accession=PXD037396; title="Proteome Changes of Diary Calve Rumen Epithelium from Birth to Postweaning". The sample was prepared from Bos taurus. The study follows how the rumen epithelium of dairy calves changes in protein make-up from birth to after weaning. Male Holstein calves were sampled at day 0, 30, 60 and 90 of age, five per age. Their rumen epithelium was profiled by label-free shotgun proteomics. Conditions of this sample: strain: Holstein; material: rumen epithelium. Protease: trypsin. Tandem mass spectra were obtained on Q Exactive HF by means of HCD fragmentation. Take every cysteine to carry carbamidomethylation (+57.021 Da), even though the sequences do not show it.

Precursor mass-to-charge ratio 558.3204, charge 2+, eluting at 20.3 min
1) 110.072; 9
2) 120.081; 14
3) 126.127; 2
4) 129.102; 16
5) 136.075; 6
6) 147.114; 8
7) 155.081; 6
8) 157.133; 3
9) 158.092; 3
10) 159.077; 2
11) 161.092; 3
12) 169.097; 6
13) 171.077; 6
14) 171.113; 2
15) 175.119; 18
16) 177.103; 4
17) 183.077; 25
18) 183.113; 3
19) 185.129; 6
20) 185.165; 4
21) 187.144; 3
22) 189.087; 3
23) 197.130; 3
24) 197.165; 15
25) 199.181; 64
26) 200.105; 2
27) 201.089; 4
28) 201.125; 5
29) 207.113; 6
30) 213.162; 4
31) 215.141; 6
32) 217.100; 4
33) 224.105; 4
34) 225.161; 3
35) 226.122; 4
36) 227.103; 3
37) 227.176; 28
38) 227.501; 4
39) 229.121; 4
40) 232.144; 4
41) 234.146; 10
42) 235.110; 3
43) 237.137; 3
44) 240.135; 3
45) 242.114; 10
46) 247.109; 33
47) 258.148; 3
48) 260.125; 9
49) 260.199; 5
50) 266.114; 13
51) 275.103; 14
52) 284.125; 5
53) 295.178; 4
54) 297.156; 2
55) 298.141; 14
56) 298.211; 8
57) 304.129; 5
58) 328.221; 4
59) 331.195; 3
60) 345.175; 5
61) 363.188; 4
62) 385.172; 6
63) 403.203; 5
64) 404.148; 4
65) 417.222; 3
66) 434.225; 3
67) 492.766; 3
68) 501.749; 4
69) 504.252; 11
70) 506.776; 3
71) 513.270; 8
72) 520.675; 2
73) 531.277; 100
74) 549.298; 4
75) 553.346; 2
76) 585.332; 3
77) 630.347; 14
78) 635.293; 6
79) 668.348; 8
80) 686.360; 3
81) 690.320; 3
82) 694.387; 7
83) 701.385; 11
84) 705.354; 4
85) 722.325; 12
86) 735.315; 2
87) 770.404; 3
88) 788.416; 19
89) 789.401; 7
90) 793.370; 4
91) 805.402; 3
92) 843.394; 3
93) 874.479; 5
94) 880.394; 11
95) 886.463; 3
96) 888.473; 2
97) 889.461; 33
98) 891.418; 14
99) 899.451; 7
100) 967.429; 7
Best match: LLTSAVPAESK
Est. probability: 99%
Could also be: none found
Mods: none | Elemental formula: C49H86N12O17 | Precursor mass error: +2.6 ppm | Matched intensity: 45% | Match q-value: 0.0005 | Observed mass: 1114.626 Da
Explained peaks: 147.114 = y1 +K; 234.146 = y2 +S; 363.188 = y3 +E; 434.225 = y4 +A; 531.277 = y5 +P; 630.347 = y6 +V; 701.385 = y7 +A; 788.416 = y8 +S; 889.461 = y9 +T; 227.176 = b2 +LL; 328.221 = b3 +T; 129.102 = y1-H2O; 345.175 = y3-H2O; 513.270 = y5-H2O; 770.404 = y8-H2O; 492.766 = y10-H2O++; 199.181 = a2; 240.135 = int SAV-H2O; 242.114 = int TSA-H2O; 258.148 = int SAV; 260.125 = int TSA; 298.141 = int PAE; 385.172 = int PAES